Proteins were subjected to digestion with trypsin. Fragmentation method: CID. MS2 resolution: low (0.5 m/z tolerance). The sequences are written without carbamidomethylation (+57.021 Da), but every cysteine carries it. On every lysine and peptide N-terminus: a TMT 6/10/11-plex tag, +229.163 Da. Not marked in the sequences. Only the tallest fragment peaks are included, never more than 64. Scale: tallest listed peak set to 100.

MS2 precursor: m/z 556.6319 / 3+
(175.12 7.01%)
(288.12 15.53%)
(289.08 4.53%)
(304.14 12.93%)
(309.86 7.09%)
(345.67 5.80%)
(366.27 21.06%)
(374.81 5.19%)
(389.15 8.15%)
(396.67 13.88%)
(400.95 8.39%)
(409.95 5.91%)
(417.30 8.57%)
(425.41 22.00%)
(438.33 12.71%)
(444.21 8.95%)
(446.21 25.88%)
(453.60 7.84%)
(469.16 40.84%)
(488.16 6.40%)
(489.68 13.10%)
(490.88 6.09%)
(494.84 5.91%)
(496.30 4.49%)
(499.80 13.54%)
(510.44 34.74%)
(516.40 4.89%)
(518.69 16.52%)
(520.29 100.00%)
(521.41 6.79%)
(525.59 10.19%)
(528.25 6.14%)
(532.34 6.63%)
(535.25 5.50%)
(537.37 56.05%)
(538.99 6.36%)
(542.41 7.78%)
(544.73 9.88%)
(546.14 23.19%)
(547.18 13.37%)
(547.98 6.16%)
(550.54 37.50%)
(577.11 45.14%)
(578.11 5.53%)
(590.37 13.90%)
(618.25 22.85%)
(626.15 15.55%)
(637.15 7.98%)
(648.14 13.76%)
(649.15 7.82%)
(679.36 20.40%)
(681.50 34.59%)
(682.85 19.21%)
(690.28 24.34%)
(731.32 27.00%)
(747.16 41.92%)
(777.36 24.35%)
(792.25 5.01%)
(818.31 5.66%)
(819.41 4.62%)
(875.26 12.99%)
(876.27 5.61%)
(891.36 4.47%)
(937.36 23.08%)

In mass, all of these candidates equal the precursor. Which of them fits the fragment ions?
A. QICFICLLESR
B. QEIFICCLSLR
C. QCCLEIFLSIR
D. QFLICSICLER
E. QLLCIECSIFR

D fits best. Ion types: b and y; matched: 5 for A, 7 for B, 6 for C, 15 for D and 2 for E.

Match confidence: 99%
Ions assigned: 175.12 y(1), 304.14 y(2), 417.30 y(3), 577.11 y(4), 690.28 y(5), 345.67 y(5)^2+, 777.36 y(6), 389.15 y(6)^2+, 937.36 y(7), 469.16 y(7)^2+, 525.59 y(8)^2+, 618.25 b(3), 731.32 b(4), 366.27 b(4)^2+, 891.36 b(5), 446.21 b(5)^2+, 489.68 b(6)^2+, 546.14 b(7)^2+, 626.15 b(8)^2+, 682.85 b(9)^2+, 747.16 b(10)^2+, 488.16 b(2)-NH3, 537.37 b(7)-H2O^2+, 590.37 a(3), 550.54 precursor-H2O^3+, 578.11 y(4) M+1